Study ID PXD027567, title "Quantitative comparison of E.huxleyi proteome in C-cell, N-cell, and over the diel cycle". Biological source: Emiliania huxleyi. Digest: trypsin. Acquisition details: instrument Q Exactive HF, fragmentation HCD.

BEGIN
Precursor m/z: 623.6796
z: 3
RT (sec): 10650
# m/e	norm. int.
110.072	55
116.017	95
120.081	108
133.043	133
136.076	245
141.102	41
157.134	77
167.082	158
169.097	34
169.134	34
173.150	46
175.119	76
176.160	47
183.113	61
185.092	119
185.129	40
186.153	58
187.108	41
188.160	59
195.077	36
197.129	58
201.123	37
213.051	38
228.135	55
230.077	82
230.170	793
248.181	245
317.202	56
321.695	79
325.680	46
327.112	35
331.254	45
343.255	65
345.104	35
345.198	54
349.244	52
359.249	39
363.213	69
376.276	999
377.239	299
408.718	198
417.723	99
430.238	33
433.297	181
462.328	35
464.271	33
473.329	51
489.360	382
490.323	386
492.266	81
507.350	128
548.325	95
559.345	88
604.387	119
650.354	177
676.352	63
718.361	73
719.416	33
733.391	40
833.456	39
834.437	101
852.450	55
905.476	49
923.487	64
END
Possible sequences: {"[TMT6plex]-FLC[Carbamidomethyl]TTALNDDIK[TMT6plex]": "99%"}
Precursor error: +2.7 ppm
Explained intensity: 60%
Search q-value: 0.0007
Observed mass: 1868.017 Da
Ion assignments:
376.276 y1
230.170 intact tag
490.323 b2
489.360 y2
377.239 b1
408.718 y5-NH3^2
650.354 b3
133.043 imm(C(cam))
604.387 y3
120.081 imm(F)
834.437 b5-H2O
230.077 internal-ND
157.134 internal-AL-CO
923.487 b6
228.135 internal-LN
852.450 b5
349.244 a1
905.476 b6-H2O
733.391 b4-H2O
185.129 internal-AL
833.456 y5
359.249 y1-NH3
345.104 internal-NDD
462.328 a2
719.416 y4